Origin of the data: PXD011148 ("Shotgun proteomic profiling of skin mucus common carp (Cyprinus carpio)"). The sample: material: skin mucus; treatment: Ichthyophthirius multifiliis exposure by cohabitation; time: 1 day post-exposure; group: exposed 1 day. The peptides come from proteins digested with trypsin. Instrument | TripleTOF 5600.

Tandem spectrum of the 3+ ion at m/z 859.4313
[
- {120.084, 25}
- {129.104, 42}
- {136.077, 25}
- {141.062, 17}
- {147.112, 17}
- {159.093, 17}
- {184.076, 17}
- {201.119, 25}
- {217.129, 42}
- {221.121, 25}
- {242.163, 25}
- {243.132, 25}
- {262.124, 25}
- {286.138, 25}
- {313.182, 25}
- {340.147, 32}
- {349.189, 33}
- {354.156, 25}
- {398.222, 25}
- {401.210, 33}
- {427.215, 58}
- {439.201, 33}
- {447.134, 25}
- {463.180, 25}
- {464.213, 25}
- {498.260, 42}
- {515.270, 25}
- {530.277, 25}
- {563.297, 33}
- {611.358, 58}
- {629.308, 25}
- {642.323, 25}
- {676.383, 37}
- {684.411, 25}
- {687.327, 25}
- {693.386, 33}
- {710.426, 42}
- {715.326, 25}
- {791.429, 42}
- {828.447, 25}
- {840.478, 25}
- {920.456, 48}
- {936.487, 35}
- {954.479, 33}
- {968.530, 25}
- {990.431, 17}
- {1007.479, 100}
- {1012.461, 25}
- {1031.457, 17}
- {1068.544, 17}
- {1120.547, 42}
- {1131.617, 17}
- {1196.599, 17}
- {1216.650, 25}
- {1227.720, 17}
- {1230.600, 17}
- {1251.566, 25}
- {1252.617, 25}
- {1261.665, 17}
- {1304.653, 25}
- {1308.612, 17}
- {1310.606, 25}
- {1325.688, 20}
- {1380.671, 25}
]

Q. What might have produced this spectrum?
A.
1) NAIQAIVDELEEMISEDITLDSK (99%)

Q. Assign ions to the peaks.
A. y1 = 147.112; b5 = 498.260; y5 = 563.297; b6 = 611.358; y6 = 676.383; b7-NH3 = 693.386; b7 = 710.426; y7 = 791.429; y8 = 920.456; b9-H2O = 936.487; b9 = 954.479; y9 = 1007.479; y10 = 1120.547; b11 = 1196.599; b12-NH3 = 1308.612; y12 = 1380.671

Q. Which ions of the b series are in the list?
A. b5, b6, b7, b9 and b11.

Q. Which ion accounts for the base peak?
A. Peak m/z 1007.479 -> y9: the last 9 residues (SEDITLDSK), charge 1+.

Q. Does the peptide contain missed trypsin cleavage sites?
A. It has none.

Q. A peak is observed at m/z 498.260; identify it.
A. You are looking at b5 at m/z 498.260, which corresponds to the first 5 residues (NAIQA), charge 1+.